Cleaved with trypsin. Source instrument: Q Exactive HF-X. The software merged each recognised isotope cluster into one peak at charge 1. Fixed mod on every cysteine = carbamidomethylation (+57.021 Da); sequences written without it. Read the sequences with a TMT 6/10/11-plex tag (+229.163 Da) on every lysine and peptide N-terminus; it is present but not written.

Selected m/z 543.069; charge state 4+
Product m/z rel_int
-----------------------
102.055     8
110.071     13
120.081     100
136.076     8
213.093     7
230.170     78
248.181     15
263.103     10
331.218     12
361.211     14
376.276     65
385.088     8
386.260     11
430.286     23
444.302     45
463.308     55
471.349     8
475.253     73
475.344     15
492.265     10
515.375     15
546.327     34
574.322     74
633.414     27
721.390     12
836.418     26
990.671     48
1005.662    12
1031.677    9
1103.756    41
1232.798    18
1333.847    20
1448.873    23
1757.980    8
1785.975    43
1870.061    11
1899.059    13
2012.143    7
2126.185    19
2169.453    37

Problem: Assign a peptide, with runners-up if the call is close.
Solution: MNVFDTELKGLSK, 99%

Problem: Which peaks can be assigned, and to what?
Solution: 102.055 is immonium E, 120.081 is immonium F, 230.170 is intact tag, 263.103 is int(FD), 361.211 is b1, 376.276 is y1, 463.308 is y2, 471.349 is int(LK), 475.253 is b2, 546.327 is a3, 574.322 is b3, 633.414 is y4, 721.390 is b4, 836.418 is b5, 990.671 is y5, 1103.756 is y6, 1232.798 is y7, 1333.847 is y8, 1448.873 is y9

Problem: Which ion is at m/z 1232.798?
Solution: The peak at m/z 1232.798 is y7: the last 7 residues (ELKGLSK), charge 1+.

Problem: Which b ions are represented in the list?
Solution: b1, b2, b3, b4 and b5.

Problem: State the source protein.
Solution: Sarcoplasmic/endoplasmic reticulum calcium ATPase 2 (ATP2A2, P16615), residues 452 to 464.

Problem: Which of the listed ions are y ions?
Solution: y1, y2, y4, y5, y6, y7, y8 and y9.